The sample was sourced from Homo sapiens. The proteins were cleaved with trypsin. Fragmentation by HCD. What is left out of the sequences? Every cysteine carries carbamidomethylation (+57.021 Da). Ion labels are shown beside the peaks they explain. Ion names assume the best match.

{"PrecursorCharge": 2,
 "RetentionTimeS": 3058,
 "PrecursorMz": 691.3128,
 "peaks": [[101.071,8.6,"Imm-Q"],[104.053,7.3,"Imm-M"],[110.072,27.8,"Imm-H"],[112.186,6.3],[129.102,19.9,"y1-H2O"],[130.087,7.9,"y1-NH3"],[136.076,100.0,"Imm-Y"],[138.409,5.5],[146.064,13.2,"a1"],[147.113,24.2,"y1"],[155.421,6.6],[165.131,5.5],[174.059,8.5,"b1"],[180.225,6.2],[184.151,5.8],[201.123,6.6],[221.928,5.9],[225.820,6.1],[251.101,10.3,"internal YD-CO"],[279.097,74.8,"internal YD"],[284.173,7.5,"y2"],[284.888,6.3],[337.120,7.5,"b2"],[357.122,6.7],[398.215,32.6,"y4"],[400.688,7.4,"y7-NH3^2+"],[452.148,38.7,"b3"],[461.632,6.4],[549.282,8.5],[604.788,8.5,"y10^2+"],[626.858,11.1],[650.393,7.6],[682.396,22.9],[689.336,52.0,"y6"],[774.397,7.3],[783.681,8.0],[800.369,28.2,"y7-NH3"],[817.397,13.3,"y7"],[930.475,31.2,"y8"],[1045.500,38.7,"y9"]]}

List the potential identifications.
(+42.01)-MYDLQYQGGHK
Chance of being right: 99%

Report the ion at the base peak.
The m/z 136.076 peak is Imm-Y, meaning the immonium ion of tyrosine.

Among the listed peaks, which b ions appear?
b1, b2 and b3.

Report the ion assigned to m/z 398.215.
It is y4 at m/z 398.215: the last 4 residues (GGHK), charge 1+.